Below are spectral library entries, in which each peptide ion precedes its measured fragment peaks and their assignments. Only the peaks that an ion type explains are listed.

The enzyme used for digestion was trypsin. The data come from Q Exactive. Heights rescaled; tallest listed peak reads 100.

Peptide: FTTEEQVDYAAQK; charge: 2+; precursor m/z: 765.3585
120.081 [100] [imm F]
129.102 [28] [y1-H2O]
130.086 [16] [y1-NH3]
136.076 [16] [imm Y]
147.113 [20] [y1]
185.092 [19] [int TT-H2O]
200.103 [14] [int AQ]
203.102 [29] [int TT]
213.086 [18] [int TE-H2O]
221.128 [53] [a2]
231.097 [26] [int TE]
240.098 [11] [int EQ-H2O]
249.123 [29] [b2]
257.161 [13] [y2-H2O]
258.108 [9] [int EQ]
258.144 [17] [y2-NH3]
275.171 [17] [y2]
332.160 [32] [b3-H2O]
342.131 [4] [int TEE-H2O]
346.208 [38] [y3]
350.134 [8] [int DYA]
360.140 [12] [int TEE]
417.246 [34] [y4]
461.198 [13] [b4-H2O]
488.197 [4] [int TEEQ]
580.307 [41] [y5]
695.336 [49] [y6]
794.404 [43] [y7]
905.427 [36] [y8-NH3]
922.464 [20] [y8]
1033.491 [4] [y9-H2O]
1051.509 [35] [y9]
1180.535 [22] [y10]
Est. probability: 99%

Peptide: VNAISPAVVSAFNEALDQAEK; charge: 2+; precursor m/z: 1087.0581
214.119 [54] [b2]
256.129 [22] [int SPA]
268.166 [20] [int PAV]
285.156 [100] [b3]
299.172 [12] [int NAI]
355.197 [23] [int SPAV]
367.233 [13] [int PAVV]
370.245 [10] [a4]
386.203 [9] [int NAIS]
398.241 [10] [b4]
454.266 [10] [int PAVVS]
475.252 [13] [y4]
590.276 [22] [y5]
636.330 [10] [b7-NH3]
703.362 [14] [y6]
774.400 [18] [y7]
1235.587 [12] [y11]
1322.613 [49] [y12]
1421.690 [52] [y13]
1520.774 [15] [y14]
1671.843 [10] [y16-NH3]
1688.854 [72] [y16]
1775.882 [39] [y17]
Est. probability: 99%

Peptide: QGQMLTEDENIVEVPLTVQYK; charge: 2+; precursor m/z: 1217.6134
186.087 [5] [b2]
211.144 [4] [int PL]
228.134 [4] [int NI]
294.181 [9] [int PLT-H2O]
296.134 [6] [b3-H2O]
297.119 [34] [b3-NH3]
310.177 [8] [y2]
312.191 [7] [int PLT]
314.145 [22] [b3]
317.128 [4] [int GQM]
329.182 [3] [int TVQ]
411.260 [3] [int VPLT]
420.224 [11] [y3-H2O]
421.207 [11] [y3-NH3]
427.175 [4] [b4-H2O]
428.159 [21] [b4-NH3]
438.234 [16] [y3]
445.187 [5] [b4]
537.303 [11] [y4]
539.319 [12] [int PLTVQ]
541.244 [11] [b5-NH3]
558.270 [3] [b5]
638.349 [15] [y5]
642.291 [8] [b6-NH3]
770.351 [3] [b7-H2O]
830.476 [4] [y7-H2O]
831.463 [4] [y7-NH3]
848.486 [100] [y7]
885.379 [5] [b8-H2O]
886.365 [3] [b8-NH3]
947.558 [16] [y8]
1076.597 [15] [y9]
1128.465 [3] [b10-H2O]
1129.456 [4] [b10-NH3]
1175.664 [18] [y10]
1209.107 [5] [precursor-NH3^2]
1241.553 [4] [b11-H2O]
1242.532 [10] [b11-NH3]
1288.755 [5] [y11]
1402.793 [5] [y12]
1469.670 [3] [b13-H2O]
1531.826 [4] [y13]
1568.717 [5] [b14-H2O]
1646.872 [5] [y14]
1775.913 [4] [y15]
1876.956 [10] [y16]
1990.030 [3] [y17]
Est. probability: 99%